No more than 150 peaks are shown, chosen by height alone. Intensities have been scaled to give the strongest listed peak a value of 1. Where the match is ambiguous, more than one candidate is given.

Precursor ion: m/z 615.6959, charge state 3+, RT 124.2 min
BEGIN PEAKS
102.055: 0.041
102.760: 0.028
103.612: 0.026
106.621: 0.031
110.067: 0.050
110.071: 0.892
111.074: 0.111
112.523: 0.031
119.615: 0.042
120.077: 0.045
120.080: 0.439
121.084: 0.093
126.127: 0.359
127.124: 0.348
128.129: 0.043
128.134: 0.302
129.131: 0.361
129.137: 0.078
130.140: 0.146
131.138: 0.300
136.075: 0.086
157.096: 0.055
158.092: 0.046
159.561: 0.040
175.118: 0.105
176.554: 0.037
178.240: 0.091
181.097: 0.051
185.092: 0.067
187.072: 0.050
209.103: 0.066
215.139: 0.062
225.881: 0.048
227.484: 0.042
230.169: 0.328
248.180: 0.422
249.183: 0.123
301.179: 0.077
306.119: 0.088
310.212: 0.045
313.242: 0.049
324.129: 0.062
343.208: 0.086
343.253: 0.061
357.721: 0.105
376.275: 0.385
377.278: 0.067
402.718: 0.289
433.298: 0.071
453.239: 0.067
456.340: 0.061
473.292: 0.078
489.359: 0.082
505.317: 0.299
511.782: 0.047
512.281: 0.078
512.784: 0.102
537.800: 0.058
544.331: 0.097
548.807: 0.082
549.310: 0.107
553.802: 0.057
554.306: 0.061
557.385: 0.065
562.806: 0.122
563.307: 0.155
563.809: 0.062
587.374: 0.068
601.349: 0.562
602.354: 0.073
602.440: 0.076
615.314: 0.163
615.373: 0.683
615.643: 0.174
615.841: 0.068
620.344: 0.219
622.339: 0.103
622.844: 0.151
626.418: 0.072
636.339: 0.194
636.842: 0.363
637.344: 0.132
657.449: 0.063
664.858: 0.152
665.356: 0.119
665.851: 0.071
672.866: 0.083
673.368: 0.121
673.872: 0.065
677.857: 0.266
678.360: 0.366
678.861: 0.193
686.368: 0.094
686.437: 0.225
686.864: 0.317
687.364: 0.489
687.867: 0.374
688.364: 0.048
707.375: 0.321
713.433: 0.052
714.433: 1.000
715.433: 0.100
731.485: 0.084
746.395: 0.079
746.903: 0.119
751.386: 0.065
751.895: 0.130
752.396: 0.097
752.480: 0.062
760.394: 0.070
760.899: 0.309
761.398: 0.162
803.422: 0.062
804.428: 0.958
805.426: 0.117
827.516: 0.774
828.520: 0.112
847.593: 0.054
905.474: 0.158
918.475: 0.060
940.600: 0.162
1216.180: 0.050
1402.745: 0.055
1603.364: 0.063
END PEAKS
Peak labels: 102.055 = imm. E, 126.127 = tag reporter, 127.124 = tag reporter, 128.129 = tag reporter, 128.134 = tag reporter, 129.131 = tag reporter, 129.137 = tag reporter, 130.140 = tag reporter, 131.138 = tag reporter, 230.169 = cleaved tag, 376.275 = y1, 377.278 = y1 isotope, 402.718 = y5²⁺, 453.239 = y6²⁺, 473.292 = b3, 505.317 = y2, 544.331 = b4, 601.349 = b5, 602.354 = b5 isotope, 620.344 = y3, 686.437 = a6, 707.375 = y4, 714.433 = b6, 715.433 = b6 isotope, 804.428 = y5, 805.426 = y5 isotope, 827.516 = b7, 828.520 = b7 isotope, 905.474 = y6, 940.600 = b8
Candidates, best first: {"[+229.1629]-SGVAGLLLTPSDEK[+229.1629]": 0.99}
Calculated mass: 1844.0661 Da
Precursor mass error: -0.1 ppm
Matched intensity: 42%
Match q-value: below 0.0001
Source protein: Plectin (PYGM, A0ABI7VTX6)
Taxon: Felis catus
Measured neutral mass: 1844.066 Da
Order taken from the database: S1-V3

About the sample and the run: Taxonomy: Felis catus. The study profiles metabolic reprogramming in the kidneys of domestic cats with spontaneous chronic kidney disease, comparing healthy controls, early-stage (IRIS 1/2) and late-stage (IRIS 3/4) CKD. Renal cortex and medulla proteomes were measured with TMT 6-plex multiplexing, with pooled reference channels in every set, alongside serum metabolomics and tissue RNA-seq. The digestion used trypsin. Data acquired on Orbitrap Fusion Lumos.